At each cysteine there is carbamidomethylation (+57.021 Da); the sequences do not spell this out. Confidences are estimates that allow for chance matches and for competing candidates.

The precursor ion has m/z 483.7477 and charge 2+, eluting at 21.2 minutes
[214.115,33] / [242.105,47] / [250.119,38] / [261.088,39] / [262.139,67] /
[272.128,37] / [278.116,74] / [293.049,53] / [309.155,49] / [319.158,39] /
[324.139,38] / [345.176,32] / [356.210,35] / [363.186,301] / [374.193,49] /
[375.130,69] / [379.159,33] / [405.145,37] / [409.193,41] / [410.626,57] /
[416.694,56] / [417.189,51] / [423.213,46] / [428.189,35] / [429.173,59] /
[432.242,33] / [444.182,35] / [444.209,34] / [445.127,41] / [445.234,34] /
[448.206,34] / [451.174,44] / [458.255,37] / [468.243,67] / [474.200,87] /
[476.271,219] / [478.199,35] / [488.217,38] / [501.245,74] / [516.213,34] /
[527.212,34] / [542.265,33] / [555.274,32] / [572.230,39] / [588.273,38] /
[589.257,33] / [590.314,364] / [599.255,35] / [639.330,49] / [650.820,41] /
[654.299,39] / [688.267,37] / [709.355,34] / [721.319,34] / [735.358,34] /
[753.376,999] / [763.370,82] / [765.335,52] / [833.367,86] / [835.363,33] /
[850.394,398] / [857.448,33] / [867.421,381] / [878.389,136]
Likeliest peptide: VNYNITDK
Match confidence: high, 99%
Mods: none
Molecular formula: C42H67N11O15
Explained intensity: 56%
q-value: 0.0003
Measured neutral mass: 965.481 Da
Stretches of unproven order: D7-K8
Annotation:
[214.115,33] [b2] / [242.105,47] [none] / [250.119,38] [none] / [261.088,39] [none] / [262.139,67] [y2] /
[272.128,37] [none] / [278.116,74] [none] / [293.049,53] [none] / [309.155,49] [none] / [319.158,39] [none] /
[324.139,38] [none] / [345.176,32] [y3-H2O] / [356.210,35] [none] / [363.186,301] [y3] / [374.193,49] [none] /
[375.130,69] [none] / [379.159,33] [none] / [405.145,37] [none] / [409.193,41] [none] / [410.626,57] [none] /
[416.694,56] [none] / [417.189,51] [none] / [423.213,46] [none] / [428.189,35] [none] / [429.173,59] [none] /
[432.242,33] [none] / [444.182,35] [none] / [444.209,34] [internal-NITD] / [445.127,41] [none] / [445.234,34] [none] /
[448.206,34] [none] / [451.174,44] [none] / [458.255,37] [y4-H2O] / [468.243,67] [none] / [474.200,87] [b4-NH3] /
[476.271,219] [y4] / [478.199,35] [none] / [488.217,38] [none] / [501.245,74] [none] / [516.213,34] [none] /
[527.212,34] [none] / [542.265,33] [none] / [555.274,32] [none] / [572.230,39] [none] / [588.273,38] [none] /
[589.257,33] [none] / [590.314,364] [y5] / [599.255,35] [none] / [639.330,49] [none] / [650.820,41] [none] /
[654.299,39] [none] / [688.267,37] [none] / [709.355,34] [none] / [721.319,34] [none] / [735.358,34] [y6-H2O] /
[753.376,999] [y6] / [763.370,82] [none] / [765.335,52] [none] / [833.367,86] [none] / [835.363,33] [none] /
[850.394,398] [y7-NH3] / [857.448,33] [none] / [867.421,381] [y7] / [878.389,136] [none]

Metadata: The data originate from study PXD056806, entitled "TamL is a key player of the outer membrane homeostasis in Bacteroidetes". This sample is of Flavobacterium johnsoniae origin. Digestion enzyme: trypsin. The mass spectrometer used for acquisition was timsTOF Pro.